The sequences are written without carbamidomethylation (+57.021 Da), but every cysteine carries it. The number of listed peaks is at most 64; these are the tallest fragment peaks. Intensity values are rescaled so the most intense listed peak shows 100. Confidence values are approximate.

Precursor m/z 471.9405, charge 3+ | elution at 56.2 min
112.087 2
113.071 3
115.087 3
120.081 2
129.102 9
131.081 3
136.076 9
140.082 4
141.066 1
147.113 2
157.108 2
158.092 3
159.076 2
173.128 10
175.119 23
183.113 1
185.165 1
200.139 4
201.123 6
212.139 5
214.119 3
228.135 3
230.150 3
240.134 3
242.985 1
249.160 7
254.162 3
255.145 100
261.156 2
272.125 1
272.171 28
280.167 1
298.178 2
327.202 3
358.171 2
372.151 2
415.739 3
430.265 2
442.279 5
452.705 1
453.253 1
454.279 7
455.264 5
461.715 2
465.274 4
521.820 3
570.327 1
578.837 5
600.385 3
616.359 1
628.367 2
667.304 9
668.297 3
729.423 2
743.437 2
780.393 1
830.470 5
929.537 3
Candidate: GTVNLVTEKPVTR
Confidence: 0.99
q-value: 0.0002
Precursor neutral mass: 1412.800 Da
Residues whose order the peaks leave open: G1-T2, K9-T12
Peak identities: 175.119 is y1+ | 600.385 is y5+ | 729.423 is y6+ | 830.470 is y7+ | 415.739 is y7++ | 929.537 is y8+ | 465.274 is y8++ | 521.820 is y9++ | 578.837 is y10++ | 628.367 is y11++ | 159.076 is b2+ | 157.108 is y1-H2O+ | 158.092 is y1-NH3+ | 454.279 is y4-H2O+ | 455.264 is y4-NH3+ | 228.135 is y4-NH3++ | 570.327 is y10-NH3++ | 141.066 is b2-H2O+ | 240.134 is b3-H2O+ | 131.081 is a2+ | 230.150 is a3+ | 280.167 is internal PVT-H2O | 298.178 is internal PVT | 327.202 is internal VNL | 112.087 is imm. R-NH3

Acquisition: Enzymatic digestion was performed using trypsin. Instrument and fragmentation method: Q Exactive HF, HCD.